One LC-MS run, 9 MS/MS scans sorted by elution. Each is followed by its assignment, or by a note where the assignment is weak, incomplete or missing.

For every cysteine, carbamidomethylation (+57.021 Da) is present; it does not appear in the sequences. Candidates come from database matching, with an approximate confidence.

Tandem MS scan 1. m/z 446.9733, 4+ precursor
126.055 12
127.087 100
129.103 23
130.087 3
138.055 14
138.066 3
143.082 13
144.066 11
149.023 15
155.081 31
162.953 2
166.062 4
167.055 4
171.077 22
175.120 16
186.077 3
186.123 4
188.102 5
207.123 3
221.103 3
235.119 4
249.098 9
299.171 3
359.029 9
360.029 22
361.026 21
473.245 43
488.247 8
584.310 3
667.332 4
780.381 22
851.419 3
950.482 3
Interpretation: GPP[Oxidation]GPP[Oxidation]GKDGLP[Oxidation]GHP[Oxidation]GQR (very low)
What each peak is: 127.087 [a2] | 143.082 [internal P[Oxidation]G-CO] | 155.081 [b2] | 171.077 [internal P[Oxidation]G] | 175.120 [y1] | 186.123 [internal GK] | 299.171 [internal P[Oxidation]GK] | 473.245 [y4] | 584.310 [internal P[Oxidation]GKDGL] | 667.332 [y6] | 780.381 [y7] | 950.482 [y9]

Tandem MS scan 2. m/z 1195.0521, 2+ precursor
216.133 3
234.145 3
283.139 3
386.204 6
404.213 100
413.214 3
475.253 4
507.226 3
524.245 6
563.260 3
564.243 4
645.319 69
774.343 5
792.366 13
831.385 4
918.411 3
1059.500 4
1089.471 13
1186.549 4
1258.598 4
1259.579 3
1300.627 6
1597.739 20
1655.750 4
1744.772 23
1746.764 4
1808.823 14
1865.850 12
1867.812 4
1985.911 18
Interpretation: GPSGPQGPGGPP[Oxidation]GP[Oxidation]KGNSGEP[Oxidation]GAP[Oxidation]GSK (very low); or GPSGPQGPGGP[Oxidation]P[Oxidation]GPKGNSGEP[Oxidation]GAP[Oxidation]GSK (very low)
What each peak is for the leading candidate: 216.133 [y2-H2O] | 234.145 [y2] | 283.139 [internal GPQ] | 386.204 [y4-H2O] | 404.213 [y4] | 413.214 [internal P[Oxidation]KGN] | 475.253 [y5] | 507.226 [b6-NH3] | 524.245 [b6] | 563.260 [b7-H2O] | 564.243 [b7-NH3] | 645.319 [y7] | 774.343 [b10-H2O] | 792.366 [b10] | 831.385 [y9] | 918.411 [y10] | 1059.500 [b13] | 1089.471 [y12] | 1186.549 [p-NH3 2+] | 1300.627 [b15] | 1597.739 [y17] | 1744.772 [b20] | 1808.823 [y20] | 1865.850 [y21] | 1985.911 [b23]

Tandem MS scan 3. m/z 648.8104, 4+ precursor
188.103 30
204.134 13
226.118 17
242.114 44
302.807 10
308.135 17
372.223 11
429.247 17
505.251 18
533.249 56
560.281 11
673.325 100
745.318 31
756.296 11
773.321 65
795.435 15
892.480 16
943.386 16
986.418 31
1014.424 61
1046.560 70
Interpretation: GDRGENGSP[Oxidation]GAP[Oxidation]GAPGHPGPP[Oxidation]GPVGPAGK (very low); or GDRGENGSP[Oxidation]GAPGAP[Oxidation]GHPGPP[Oxidation]GPVGPAGK (very low)
What each peak is for the leading candidate: 204.134 [y2] | 226.118 [internal GAP] | 242.114 [internal P[Oxidation]GA] | 372.223 [y4] | 429.247 [y5] | 533.249 [internal P[Oxidation]GAPGH] | 745.318 [a8] | 756.296 [b8-NH3] | 773.321 [b8] | 795.435 [y9] | 892.480 [y10] | 943.386 [b10] | 1014.424 [b11] | 1046.560 [y12]

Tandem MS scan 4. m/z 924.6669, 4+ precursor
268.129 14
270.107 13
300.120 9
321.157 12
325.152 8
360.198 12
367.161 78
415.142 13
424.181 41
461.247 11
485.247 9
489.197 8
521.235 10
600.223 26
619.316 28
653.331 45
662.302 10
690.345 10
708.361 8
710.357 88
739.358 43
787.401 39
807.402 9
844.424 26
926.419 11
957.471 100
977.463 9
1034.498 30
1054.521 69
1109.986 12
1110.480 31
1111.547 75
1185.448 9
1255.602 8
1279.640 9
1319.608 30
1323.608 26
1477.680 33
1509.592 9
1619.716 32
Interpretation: VGDRGPAGPP[Oxidation]GGP[Oxidation]GDKGDP[Oxidation]GEDGQPGPDGPP[Oxidation]GPAGTTGQR (very low)
What each peak is: 268.129 [internal GPP[Oxidation]] | 270.107 [internal GPD] | 300.120 [internal P[Oxidation]GE] | 325.152 [internal GPP[Oxidation]G] | 360.198 [y3] | 367.161 [internal PGPD] | 415.142 [internal DP[Oxidation]GE] | 424.181 [internal PGPDG] | 461.247 [y4] | 485.247 [b5] | 521.235 [internal PGPDGP] | 600.223 [internal P[Oxidation]GEDGQ] | 619.316 [y6] | 653.331 [b7] | 690.345 [y7] | 710.357 [b8] | 739.358 [y16 2+] | 787.401 [y8] | 807.402 [b9] | 844.424 [y9] | 957.471 [y10] | 977.463 [b11] | 1034.498 [b12] | 1054.521 [y11] | 1109.986 [b24 2+] | 1110.480 [b24 2+ iso1] | 1111.547 [y12] | 1319.608 [b15] | 1323.608 [y14] | 1477.680 [y16] | 1619.716 [b18]

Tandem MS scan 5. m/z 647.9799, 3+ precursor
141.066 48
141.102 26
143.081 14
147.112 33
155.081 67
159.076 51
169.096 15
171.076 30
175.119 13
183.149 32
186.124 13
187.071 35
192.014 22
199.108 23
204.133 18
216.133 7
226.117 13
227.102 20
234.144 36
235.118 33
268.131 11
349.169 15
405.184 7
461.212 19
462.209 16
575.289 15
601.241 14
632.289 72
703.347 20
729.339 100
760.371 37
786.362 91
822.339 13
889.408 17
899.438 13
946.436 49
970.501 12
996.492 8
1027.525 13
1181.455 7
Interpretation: GEP[Oxidation]GPHGIQGPIGPP[Oxidation]GEEGK (very low)
What each peak is: 143.081 [internal P[Oxidation]G-CO] | 147.112 [y1] | 155.081 [internal GP] | 159.076 [a2] | 171.076 [internal P[Oxidation]G] | 186.124 [y2-H2O] | 187.071 [b2] | 204.133 [y2] | 235.118 [internal PH] | 405.184 [internal P[Oxidation]GPH] | 462.209 [internal P[Oxidation]GPHG] | 575.289 [internal P[Oxidation]GPHGI] | 632.289 [y6] | 703.347 [b15-H2O 2+] | 729.339 [y7] | 786.362 [y8] | 889.408 [b9] | 899.438 [y9] | 946.436 [b10] | 996.492 [y10]

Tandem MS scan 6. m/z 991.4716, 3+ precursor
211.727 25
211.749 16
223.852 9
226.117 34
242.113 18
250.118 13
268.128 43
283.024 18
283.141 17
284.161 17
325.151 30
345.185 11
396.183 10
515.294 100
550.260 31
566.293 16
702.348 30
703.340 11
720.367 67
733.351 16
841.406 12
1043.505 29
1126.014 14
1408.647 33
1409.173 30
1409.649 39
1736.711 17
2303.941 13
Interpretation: GPP[Oxidation]GPQGLP[Oxidation]GLAGTAGEPGRDGNP[Oxidation]GSDGLP[Oxidation]GR (very low); or GPP[Oxidation]GPQGLPGLAGTAGEP[Oxidation]GRDGNP[Oxidation]GSDGLP[Oxidation]GR (very low)
What each peak is for the leading candidate: 226.117 [internal PQ] | 250.118 [b3-H2O] | 268.128 [b3] | 283.141 [internal GPQ] | 284.161 [internal GLP[Oxidation]] | 325.151 [b4] | 345.185 [y3] | 515.294 [y5] | 550.260 [b6] | 566.293 [internal P[Oxidation]GPQGL] | 702.348 [b8-H2O] | 703.340 [b8-NH3] | 720.367 [b8] | 733.351 [y15-H2O 2+] | 1043.505 [b23 2+]

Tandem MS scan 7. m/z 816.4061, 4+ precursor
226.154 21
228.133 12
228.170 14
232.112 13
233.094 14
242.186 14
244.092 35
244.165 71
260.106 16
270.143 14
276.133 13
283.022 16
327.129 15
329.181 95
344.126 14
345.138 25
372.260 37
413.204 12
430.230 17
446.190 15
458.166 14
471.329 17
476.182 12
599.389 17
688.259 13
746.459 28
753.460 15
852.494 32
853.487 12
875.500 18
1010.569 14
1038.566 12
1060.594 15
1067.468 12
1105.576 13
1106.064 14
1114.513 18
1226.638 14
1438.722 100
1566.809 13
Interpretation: SIQMTNQTFSTVENLKPN[Deamidated]TSYEFQVKPK at M+2 (fairly high)
PTMs: deamidation on N18 | Matched intensity: 66% | Backbone bonds with an ion: 12 of 27 | From protein: Target of Nesh-SH3 (ABI3BP, Q7Z7G0)
What each peak is: 226.154 [y2-H2O] | 228.133 [internal NL] | 228.170 [internal VK] | 232.112 [internal QM-CO] | 233.094 [internal MT] | 242.186 [internal LK] | 244.092 [internal EN] | 244.165 [y2] | 260.106 [internal QM] | 276.133 [internal FQ] | 329.181 [b3] | 372.260 [y3] | 471.329 [y4] | 599.389 [y5] | 746.459 [y6] | 875.500 [y7] | 1038.566 [y8] | 1105.576 [y19 2+] | 1226.638 [y10] | 1438.722 [y12] | 1566.809 [y13]

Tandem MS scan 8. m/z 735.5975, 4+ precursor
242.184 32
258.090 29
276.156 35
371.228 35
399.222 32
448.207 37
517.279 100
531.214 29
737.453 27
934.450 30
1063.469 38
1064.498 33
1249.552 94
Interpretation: LKELPGVCN[Deamidated]ETMMALWEECKPCLK at M+2 (medium); or LKELPGVCNETMMALWEECKPCLK at M+3 (very low)
From protein: Clusterin (CLU, P10909)
What each peak is for the leading candidate: 242.184 [b2] | 258.090 [internal PC] | 371.228 [b3] | 517.279 [y4] | 737.453 [b7] | 934.450 [y7] | 1249.552 [y9]

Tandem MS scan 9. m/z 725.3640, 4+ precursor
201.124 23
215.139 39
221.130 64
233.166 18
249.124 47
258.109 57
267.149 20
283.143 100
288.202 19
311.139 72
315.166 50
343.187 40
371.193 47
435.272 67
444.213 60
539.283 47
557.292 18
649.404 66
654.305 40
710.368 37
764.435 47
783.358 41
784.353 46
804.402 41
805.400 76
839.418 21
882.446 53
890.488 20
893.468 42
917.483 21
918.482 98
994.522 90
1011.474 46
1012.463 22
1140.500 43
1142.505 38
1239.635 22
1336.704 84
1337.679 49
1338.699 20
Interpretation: SVQEIQATFFYFTPN[Deamidated]KTEDTIFLR at M+2 (medium); or SVQEIQATFFYFTPNKTEDTIFLR at M+3 (very low)
What each peak is for the leading candidate: 288.202 [y2] | 315.166 [b3] | 371.193 [internal QEI] | 435.272 [y3] | 444.213 [b4] | 539.283 [b5-H2O] | 557.292 [b5] | 649.404 [y5] | 764.435 [y6] | 839.418 [b8-H2O] | 893.468 [y7] | 994.522 [y8]

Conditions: The sample under study is from Homo sapiens. The digesting enzyme was trypsin. Spectra from Q Exactive HF, fragmentation method HCD.